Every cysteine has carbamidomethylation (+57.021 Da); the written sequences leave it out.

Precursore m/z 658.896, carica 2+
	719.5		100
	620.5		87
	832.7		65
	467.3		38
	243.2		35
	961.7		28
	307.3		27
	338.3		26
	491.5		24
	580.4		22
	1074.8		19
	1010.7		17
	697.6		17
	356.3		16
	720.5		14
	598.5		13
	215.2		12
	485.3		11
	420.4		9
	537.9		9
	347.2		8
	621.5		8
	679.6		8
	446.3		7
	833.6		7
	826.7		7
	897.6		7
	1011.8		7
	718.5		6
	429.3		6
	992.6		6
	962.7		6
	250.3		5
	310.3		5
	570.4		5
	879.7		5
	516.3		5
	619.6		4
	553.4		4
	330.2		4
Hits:
1. ELLELVEALGPK(+6.02) 90%
Modified residues: a heavy SILAC label on K12; Elemental formula: C54[13C]6H103N13O19; Explained intensity: 93%; Backbone bonds with an ion: 9 of 11; Protein: Orotidine 5'-phosphate decarboxylase (URA3, P03962); Species: Saccharomyces cerevisiae; Order not fixed by the main ion series: E1-L2, P11-K12
Labelled peaks:
	719.5		100 <y7>
	620.5		87 <y6>
	832.7		65 <y8>
	467.3		38 <b4-H2O>
	243.2		35 <b2>
	961.7		28 <y9>
	307.3		27 <y3>
	338.3		26 <b3-H2O>
	491.5		24 <y5>
	580.4		22 <b5-H2O>
	1074.8		19 <y10>
	1010.7		17 <b9>
	697.6		17 <b6>
	356.3		16 <b3>
	720.5		14 <y7 iso1>
	598.5		13 <b5>
	215.2		12 <a2>
	485.3		11 <b4>
	420.4		9 <y4>
	537.9		9 <y10++>
	347.2		8 <?>
	621.5		8 <y6 iso1>
	679.6		8 <b6-H2O>
	446.3		7 <?>
	833.6		7 <y8 iso1>
	826.7		7 <b7>
	897.6		7 <b8>
	1011.8		7 <b9 iso1>
	718.5		6 <?>
	429.3		6 <?>
	992.6		6 <b9-H2O>
	962.7		6 <y9 iso1>
	250.3		5 <y2>
	310.3		5 <?>
	570.4		5 <a5>
	879.7		5 <b8-H2O>
	516.3		5 <?>
	619.6		4 <?>
	553.4		4 <?>
	330.2		4 <?>

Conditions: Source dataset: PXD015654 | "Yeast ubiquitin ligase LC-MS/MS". This sample is of Saccharomyces cerevisiae origin. The study screens for substrates of the yeast ubiquitin ligase Hrt3 (F-box subunit of the SCF complex) by combining SILAC quantitative proteomics with Hrt3 overexpression and knockout. Light- and heavy-labelled cultures are mixed, and ubiquitin conjugates or total lysates are separated by SDS-PAGE into gel slices for LC-MS/MS. SILAC light/heavy Lys/Arg cultures mixed 1:1, glass-bead lysis under denaturing conditions, Ni-NTA enrichment of ubiquitin conjugates, 10% SDS-PAGE gel slices, in-gel trypsin digestion; LC-MS/MS on LTQ Orbitrap Velos. The sample: material: cells; medium: synthetic complete medium (SILAC light/heavy); time: early logarithmic phase. Cleavage enzyme: trypsin. Acquisition details: instrument LTQ Orbitrap Velos, fragmentation CID. Expect fragment mass errors of up to 0.5 m/z.